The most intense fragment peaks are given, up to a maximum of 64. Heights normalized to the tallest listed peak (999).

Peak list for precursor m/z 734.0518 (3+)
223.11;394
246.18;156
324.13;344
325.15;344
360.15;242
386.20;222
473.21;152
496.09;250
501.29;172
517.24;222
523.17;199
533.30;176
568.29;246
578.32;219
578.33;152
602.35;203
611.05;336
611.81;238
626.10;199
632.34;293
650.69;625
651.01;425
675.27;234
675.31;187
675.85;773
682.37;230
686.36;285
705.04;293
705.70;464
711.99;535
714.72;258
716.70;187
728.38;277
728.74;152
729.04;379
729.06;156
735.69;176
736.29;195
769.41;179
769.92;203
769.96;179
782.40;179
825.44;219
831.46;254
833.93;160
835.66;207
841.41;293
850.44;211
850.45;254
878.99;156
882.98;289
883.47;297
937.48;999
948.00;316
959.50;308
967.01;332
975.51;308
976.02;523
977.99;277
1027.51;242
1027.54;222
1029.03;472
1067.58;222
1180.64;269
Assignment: SYGQVKSSGQLKSGGSAFGQVK
Match confidence: 90%
Modifications: none; Formula: C95H154N28O32; Theoretical neutral mass: 2199.1284 Da; Precursor error: +2.4 ppm; Share of listed intensity explained: 42%
Ion assignments:
223.11 a2
246.18 y2
360.15 int(SSGQ)
517.24 b5-H2O
533.30 y11²⁺
568.29 b11²⁺
578.33 y5
632.34 b12²⁺
650.69 y20³⁺
675.85 b13²⁺
682.37 y14²⁺
705.04 y21³⁺
728.38 precursor-NH3³⁺
769.41 y16²⁺
769.92 y16²⁺ iso1
850.44 y9
882.98 y18²⁺
937.48 y10
967.01 y20-NH3²⁺
975.51 y20²⁺
976.02 y20²⁺ iso1
977.99 b20²⁺
1027.51 b21²⁺

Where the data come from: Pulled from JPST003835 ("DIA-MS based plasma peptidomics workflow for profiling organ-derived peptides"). Sample organism: Mus musculus. Recorded for this sample: material: muscle; extract: endogenous peptide extract. Digestion protocol: none (no protease). MS instrument: timsTOF HT.